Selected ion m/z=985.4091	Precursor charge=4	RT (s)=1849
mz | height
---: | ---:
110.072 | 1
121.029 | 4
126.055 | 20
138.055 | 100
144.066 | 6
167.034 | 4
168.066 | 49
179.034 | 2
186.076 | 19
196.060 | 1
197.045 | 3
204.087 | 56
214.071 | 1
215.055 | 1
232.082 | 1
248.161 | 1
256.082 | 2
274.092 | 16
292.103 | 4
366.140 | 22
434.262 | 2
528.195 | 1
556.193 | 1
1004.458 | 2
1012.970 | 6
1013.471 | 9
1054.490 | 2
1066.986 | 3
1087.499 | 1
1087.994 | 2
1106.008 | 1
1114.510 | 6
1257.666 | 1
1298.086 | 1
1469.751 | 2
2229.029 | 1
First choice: N[+1913.6770]GSHC[+57.0215]PDKFC[+57.0215]LFQSVTK 90%
PTMs: an N-glycan of composition HexNAc4Hex5NeuAc1 on N1, carbamidomethylation on C5 and carbamidomethylation on C10
Formula: C160H252N30O80S2
Precursor mass error: +1.5 ppm
Share of listed intensity explained: 85%
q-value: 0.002
Protein: Transferrin (O97971)
Location: 6-22
Order taken from the database: N1-C5, P6-D7, K8-Q13, S14-V15, T16-K17
Annotation: imm. H at 110.072; HexNAc fragment at 138.055; HexNAc fragment at 144.066; HexNAc-2H2O at 168.066; HexNAc-H2O at 186.076; HexNAc at 204.087; y_2 at 248.161; NeuAc-H2O at 274.092; NeuAc at 292.103; HexHexNAc at 366.140; y_4 at 434.262; Hex2HexNAc at 528.195; b_5 at 556.193; Y0^2 at 1012.970; Y0^2 13C at 1013.471; Y1^2 at 1114.510; y_10 at 1257.666; y_12 at 1469.751

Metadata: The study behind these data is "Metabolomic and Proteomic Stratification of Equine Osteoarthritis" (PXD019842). Organism(s): Equus caballus. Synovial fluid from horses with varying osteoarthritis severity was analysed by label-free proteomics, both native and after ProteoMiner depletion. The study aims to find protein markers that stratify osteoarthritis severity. The sample: material: synovial fluid; extract: native (no depletion). The peptides come from proteins digested with trypsin. Source instrument: Q Exactive.